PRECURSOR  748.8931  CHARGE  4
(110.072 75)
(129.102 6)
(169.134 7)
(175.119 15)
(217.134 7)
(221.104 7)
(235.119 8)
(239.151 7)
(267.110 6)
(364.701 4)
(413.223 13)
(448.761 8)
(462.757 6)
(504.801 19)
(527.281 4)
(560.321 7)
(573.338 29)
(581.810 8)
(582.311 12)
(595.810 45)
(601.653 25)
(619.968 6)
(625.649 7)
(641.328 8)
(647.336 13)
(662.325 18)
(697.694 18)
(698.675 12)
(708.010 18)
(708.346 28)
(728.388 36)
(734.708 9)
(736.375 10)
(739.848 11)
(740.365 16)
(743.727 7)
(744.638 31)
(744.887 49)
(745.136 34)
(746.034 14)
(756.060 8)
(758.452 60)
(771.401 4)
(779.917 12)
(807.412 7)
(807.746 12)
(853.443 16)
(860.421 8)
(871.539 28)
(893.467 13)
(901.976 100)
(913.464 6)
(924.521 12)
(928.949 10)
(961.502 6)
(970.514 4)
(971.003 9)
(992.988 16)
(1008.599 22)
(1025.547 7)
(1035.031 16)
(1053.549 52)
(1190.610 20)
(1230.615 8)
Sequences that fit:
* VRGVAMNPVEHPFGGGNHQHIGKPSTIR (prob. 0.99)
Modified residues: none
Elemental formula: C130H206N44O36S
Calculated monoisotopic mass: 2991.5362 Da
Error: +2.4 ppm
Explained intensity: 81%
Cleavages seen: 14 of 27
Fragment annotation:
* 175.119 = y1
* 573.338 = y5
* 758.452 = y7
* 871.539 = y8
* 1008.599 = y9
* 504.801 = y9++
* 779.917 = y15++
* 853.443 = y16++
* 901.976 = y17++
* 601.653 = y17+++
* 970.514 = y18++
* 647.336 = y18+++
* 1035.031 = y19++
* 728.388 = b7
* 364.701 = b7++
* 413.223 = b8++
* 924.521 = b9
* 462.757 = b9++
* 1053.549 = b10
* 527.281 = b10++
* 1190.610 = b11
* 595.810 = b11++
* 860.421 = b17++
* 928.949 = b18++
* 992.988 = b19++
* 662.325 = b19+++
* 708.010 = b20+++
* 807.412 = b23+++
* 560.321 = y10-NH3++
* 771.401 = y15-NH3++
* 893.467 = y17-NH3++
* 961.502 = y18-H2O++
* 239.151 = b2-NH3
* 744.638 = precursor-NH3++++
* 235.119 = internal-HP
* 267.110 = internal-EH
* 110.072 = imm. H
* 708.346 = b20+++ M+1
* 744.887 = precursor-NH3++++ M+1
* 745.136 = precursor-NH3++++ M+2
* 807.746 = b23+++ M+1

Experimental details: This sample is of Homo sapiens origin. Experimental condition: strain: HEK293T; medium: DMEM with 10% fetal calf serum and 2 mM glutamine; method: Q Exactive, HCD, label-free. Digest: trypsin. The fragmentation method was HCD.